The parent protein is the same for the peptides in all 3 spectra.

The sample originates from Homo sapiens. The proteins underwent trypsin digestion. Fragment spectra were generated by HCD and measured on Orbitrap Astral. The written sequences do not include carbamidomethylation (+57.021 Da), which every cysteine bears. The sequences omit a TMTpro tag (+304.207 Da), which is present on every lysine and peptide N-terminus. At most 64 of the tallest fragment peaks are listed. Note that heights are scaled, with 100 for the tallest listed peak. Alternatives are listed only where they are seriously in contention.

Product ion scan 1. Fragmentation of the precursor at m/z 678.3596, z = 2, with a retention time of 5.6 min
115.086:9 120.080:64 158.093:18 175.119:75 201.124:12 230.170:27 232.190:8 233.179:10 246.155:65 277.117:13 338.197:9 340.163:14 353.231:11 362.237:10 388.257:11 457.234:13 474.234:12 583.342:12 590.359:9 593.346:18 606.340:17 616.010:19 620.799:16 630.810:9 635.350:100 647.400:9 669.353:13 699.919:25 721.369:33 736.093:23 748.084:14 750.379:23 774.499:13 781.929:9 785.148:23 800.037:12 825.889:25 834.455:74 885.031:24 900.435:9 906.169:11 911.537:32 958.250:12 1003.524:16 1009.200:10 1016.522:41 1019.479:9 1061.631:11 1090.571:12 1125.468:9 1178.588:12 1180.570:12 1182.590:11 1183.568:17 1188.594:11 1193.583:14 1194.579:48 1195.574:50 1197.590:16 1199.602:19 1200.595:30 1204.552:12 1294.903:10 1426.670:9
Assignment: TAEDLFEAR (prob. 98%)
Peak identities:
115.086 9 ?
120.080 64 Imm-F
158.093 18 y1-NH3
175.119 75 y1
201.124 12 ?
230.170 27 ?
232.190 8 ?
233.179 10 ?
246.155 65 y2
277.117 13 ?
338.197 9 ?
340.163 14 ?
353.231 11 ?
362.237 10 ?
388.257 11 ?
457.234 13 ?
474.234 12 ?
583.342 12 ?
590.359 9 ?
593.346 18 ?
606.340 17 b3
616.010 19 ?
620.799 16 ?
630.810 9 ?
635.350 100 y5
647.400 9 ?
669.353 13 precursor-H2O 2+
699.919 25 ?
721.369 33 b4
736.093 23 ?
748.084 14 ?
750.379 23 y6
774.499 13 ?
781.929 9 ?
785.148 23 ?
800.037 12 ?
825.889 25 ?
834.455 74 b5
885.031 24 ?
900.435 9 ?
906.169 11 ?
911.537 32 ?
958.250 12 ?
1003.524 16 ?
1009.200 10 ?
1016.522 41 ?
1019.479 9 ?
1061.631 11 ?
1090.571 12 ?
1125.468 9 ?
1178.588 12 ?
1180.570 12 ?
1182.590 11 ?
1183.568 17 ?
1188.594 11 ?
1193.583 14 ?
1194.579 48 ?
1195.574 50 ?
1197.590 16 ?
1199.602 19 ?
1200.595 30 ?
1204.552 12 ?
1294.903 10 ?
1426.670 9 ?

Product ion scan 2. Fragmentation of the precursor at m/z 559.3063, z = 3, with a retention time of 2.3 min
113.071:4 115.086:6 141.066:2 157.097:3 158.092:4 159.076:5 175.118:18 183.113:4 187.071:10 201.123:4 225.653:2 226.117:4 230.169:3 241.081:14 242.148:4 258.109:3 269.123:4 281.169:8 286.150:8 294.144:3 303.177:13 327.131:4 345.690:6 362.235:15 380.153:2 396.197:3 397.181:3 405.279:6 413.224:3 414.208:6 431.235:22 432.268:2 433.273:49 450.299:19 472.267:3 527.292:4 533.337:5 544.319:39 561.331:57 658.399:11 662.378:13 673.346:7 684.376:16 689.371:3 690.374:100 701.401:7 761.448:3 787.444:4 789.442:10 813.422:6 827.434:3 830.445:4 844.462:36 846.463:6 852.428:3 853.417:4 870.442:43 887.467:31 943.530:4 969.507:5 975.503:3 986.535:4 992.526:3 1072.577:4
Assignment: GAQEVGER[+0.9840]LQQR (prob. 90%)
Peak identities:
113.071 4 ?
115.086 6 ?
141.066 2 ?
157.097 3 int(VG)
158.092 4 y1-NH3
159.076 5 int(GE-CO)
175.118 18 y1
183.113 4 ?
187.071 10 int(GE)
201.123 4 ?
225.653 2 ?
226.117 4 ?
230.169 3 ?
241.081 14 ?
242.148 4 int(LQ)
258.109 3 int(QE)
269.123 4 ?
281.169 8 ?
286.150 8 y2-NH3
294.144 3 ?
303.177 13 y2
327.131 4 ?
345.690 6 ?
362.235 15 b1
380.153 2 ?
396.197 3 ?
397.181 3 ?
405.279 6 a2
413.224 3 y3-H2O
414.208 6 y3-NH3
431.235 22 y3
432.268 2 ?
433.273 49 b2
450.299 19 ?
472.267 3 ?
527.292 4 y4-NH3
533.337 5 a3
544.319 39 y4
561.331 57 b3
658.399 11 ?
662.378 13 a4
673.346 7 b4-NH3
684.376 16 y5-NH3
689.371 3 ?
690.374 100 b4
701.401 7 y5
761.448 3 a5
787.444 4 ?
789.442 10 b5
813.422 6 y6-NH3
827.434 3 ?
830.445 4 y6
844.462 36 ?
846.463 6 b6
852.428 3 ?
853.417 4 ?
870.442 43 y7-NH3
887.467 31 y7
943.530 4 ?
969.507 5 y8-NH3
975.503 3 b7
986.535 4 y8
992.526 3 ?
1072.577 4 ?

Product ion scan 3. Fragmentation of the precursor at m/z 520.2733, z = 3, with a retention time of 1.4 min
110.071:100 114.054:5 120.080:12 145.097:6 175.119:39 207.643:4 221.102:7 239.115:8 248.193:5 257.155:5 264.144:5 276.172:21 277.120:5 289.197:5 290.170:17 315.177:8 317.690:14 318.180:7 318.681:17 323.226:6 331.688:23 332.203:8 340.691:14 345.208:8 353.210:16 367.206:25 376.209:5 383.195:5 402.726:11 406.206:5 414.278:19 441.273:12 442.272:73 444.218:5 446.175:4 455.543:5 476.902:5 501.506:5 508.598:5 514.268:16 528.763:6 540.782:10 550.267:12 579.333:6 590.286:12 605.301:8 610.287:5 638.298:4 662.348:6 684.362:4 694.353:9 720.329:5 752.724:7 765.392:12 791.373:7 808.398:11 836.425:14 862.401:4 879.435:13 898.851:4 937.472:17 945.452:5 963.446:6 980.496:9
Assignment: HHTAAFEER[+0.9840]R (prob. 90%)
Peak identities:
110.071 100 Imm-H
114.054 5 ?
120.080 12 Imm-F
145.097 6 ?
175.119 39 y1
207.643 4 ?
221.102 7 int(HT-H2O)
239.115 8 int(HT)
248.193 5 ?
257.155 5 ?
264.144 5 ?
276.172 21 ?
277.120 5 int(FE)
289.197 5 ?
290.170 17 b2 2+
315.177 8 y2-NH3
317.690 14 ?
318.180 7 ?
318.681 17 ?
323.226 6 ?
331.688 23 b3-H2O 2+
332.203 8 y2
340.691 14 b3 2+
345.208 8 ?
353.210 16 ?
367.206 25 b4-H2O 2+
376.209 5 b4 2+
383.195 5 ?
402.726 11 b5-H2O 2+
406.206 5 ?
414.278 19 a1
441.273 12 ?
442.272 73 b1
444.218 5 y3-NH3
446.175 4 ?
455.543 5 ?
476.902 5 ?
501.506 5 ?
508.598 5 ?
514.268 16 precursor-H2O 3+
528.763 6 ?
540.782 10 b7-H2O 2+
550.267 12 y9-H2O 2+
579.333 6 b2
590.286 12 y4
605.301 8 b8-H2O 2+
610.287 5 ?
638.298 4 ?
662.348 6 ?
684.362 4 ?
694.353 9 ?
720.329 5 y5-NH3
752.724 7 ?
765.392 12 ?
791.373 7 y6-NH3
808.398 11 y6
836.425 14 ?
862.401 4 y7-NH3
879.435 13 y7
898.851 4 ?
937.472 17 ?
945.452 5 ?
963.446 6 y8-NH3
980.496 9 y8

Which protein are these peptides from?
Plectin (PLEC, Q15149).